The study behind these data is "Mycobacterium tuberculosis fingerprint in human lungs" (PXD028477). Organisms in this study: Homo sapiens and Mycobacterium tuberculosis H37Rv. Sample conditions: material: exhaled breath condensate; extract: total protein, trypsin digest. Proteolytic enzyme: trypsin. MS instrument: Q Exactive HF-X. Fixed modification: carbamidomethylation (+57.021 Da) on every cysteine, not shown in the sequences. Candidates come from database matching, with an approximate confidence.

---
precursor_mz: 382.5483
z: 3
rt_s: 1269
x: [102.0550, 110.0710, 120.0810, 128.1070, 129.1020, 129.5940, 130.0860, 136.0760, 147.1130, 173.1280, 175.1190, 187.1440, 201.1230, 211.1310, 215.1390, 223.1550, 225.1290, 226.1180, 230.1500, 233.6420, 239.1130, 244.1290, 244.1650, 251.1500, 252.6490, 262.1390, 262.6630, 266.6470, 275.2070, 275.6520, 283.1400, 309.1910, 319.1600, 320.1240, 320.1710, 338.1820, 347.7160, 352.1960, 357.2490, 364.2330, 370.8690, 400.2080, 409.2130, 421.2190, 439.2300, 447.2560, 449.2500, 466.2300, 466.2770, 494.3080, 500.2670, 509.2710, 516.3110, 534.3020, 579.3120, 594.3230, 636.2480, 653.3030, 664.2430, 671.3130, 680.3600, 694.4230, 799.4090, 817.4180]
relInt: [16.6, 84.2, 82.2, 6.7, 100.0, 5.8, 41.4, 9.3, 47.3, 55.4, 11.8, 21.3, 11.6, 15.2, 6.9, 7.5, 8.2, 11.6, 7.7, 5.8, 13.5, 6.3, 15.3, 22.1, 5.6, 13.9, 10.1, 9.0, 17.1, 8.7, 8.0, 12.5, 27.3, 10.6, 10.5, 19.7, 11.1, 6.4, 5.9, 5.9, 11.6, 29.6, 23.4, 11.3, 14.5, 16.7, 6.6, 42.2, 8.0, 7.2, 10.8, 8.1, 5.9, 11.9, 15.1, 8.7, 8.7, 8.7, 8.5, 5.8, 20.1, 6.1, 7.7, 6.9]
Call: KSLHTLFGDK, 99%
Modifications: none | Intensity explained: 73% | Backbone bonds with an ion: 8 of 9 | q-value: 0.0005 | Source protein: Albumin (ALB, P02768) | Protein positions: 88-97 | Organism: Homo sapiens | Observed mass: 1144.623 Da | Cleavage: one end was not made by the enzyme
Assigned peaks:
imm(H) 110.0710
imm(F) 120.0810
y1-H2O 129.1020
y1-NH3 130.0860
y1 147.1130
internal SL-CO 173.1280
internal TL-CO 187.1440
internal SL 201.1230
internal TL 215.1390
internal LH-CO 223.1550
b4-NH3(2+) 225.1290
b4(2+) 233.6420
internal HT 239.1130
y2-H2O 244.1290
internal LH 251.1500
y2 262.1390
b5-NH3(2+) 275.6520
y3 319.1600
internal FGD 320.1240
internal SLH-H2O 320.1710
internal SLH 338.1820
internal LHT 352.1960
y7-H2O(2+) 400.2080
y7(2+) 409.2130
internal SLHT 439.2300
b4-NH3 449.2500
y4 466.2300
b4 466.2770
b9(2+) 500.2670
y9(2+) 509.2710
y5 579.3120
y6 680.3600
y7-H2O 799.4090
y7 817.4180